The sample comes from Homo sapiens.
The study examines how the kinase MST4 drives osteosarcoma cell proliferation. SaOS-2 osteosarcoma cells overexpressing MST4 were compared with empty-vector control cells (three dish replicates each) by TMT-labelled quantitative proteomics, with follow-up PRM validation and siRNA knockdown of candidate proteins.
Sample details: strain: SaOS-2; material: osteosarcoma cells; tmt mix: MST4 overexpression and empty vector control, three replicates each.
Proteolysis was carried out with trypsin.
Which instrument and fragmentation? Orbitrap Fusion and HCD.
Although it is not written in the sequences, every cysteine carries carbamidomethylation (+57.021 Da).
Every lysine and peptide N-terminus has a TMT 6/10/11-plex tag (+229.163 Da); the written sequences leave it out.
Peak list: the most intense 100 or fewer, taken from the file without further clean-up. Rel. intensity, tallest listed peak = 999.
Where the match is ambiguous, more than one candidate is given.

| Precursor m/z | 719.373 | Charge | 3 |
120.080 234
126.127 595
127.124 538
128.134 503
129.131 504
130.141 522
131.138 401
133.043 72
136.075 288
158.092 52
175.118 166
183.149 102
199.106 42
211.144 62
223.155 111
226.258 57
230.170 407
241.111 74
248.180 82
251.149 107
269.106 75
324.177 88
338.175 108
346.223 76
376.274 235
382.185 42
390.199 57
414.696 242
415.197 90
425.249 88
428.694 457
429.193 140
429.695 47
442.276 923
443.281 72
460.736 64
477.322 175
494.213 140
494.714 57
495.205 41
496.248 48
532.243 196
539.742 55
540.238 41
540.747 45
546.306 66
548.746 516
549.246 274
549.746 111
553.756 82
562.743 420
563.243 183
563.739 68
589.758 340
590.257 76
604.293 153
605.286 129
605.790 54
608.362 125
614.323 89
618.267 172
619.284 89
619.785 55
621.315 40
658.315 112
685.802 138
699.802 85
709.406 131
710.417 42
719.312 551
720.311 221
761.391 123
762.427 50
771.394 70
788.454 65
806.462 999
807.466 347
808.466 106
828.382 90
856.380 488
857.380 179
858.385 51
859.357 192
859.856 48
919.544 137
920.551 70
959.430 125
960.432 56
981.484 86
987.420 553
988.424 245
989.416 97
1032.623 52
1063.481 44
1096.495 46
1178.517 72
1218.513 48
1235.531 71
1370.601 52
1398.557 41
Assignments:
y1: 376.27
y2: 477.32
y3: 608.36
y4: 709.41
y5: 806.46
y6: 919.54
y7: 1032.62
b1: 390.20
b3: 604.29
b5: 856.38
b5^2: 428.69
b6: 987.42
b6^2: 494.21
b7^2: 562.74
b8^2: 619.28
y5-H2O: 788.45
a5: 828.38
a6: 959.43
imm C(cam): 133.04
intact tag: 230.17
tag reporter: 126.13
tag reporter: 127.12
tag reporter: 128.13
tag reporter: 129.13
tag reporter: 130.14
tag reporter: 131.14
b5^2 iso1: 429.19
b5^2 iso2: 429.70
b6^2 iso1: 494.71
b7^2 iso1: 563.24
b8^2 iso1: 619.79
y5 iso1: 807.47
y5 iso2: 808.47
b5 iso1: 857.38
b5 iso2: 858.39
y6 iso1: 920.55
a6 iso1: 960.43
b6 iso1: 988.42
Putative IDs:
  CVDDHMHLIPTMTK (0.99)
Modifications: only the fixed ones; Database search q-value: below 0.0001; Source protein: Protein FAM136A (FAM136A, Q96C01); Protein positions: 114-127; Protein's organism: Homo sapiens; Order taken from the database: V2-D3, D4-H5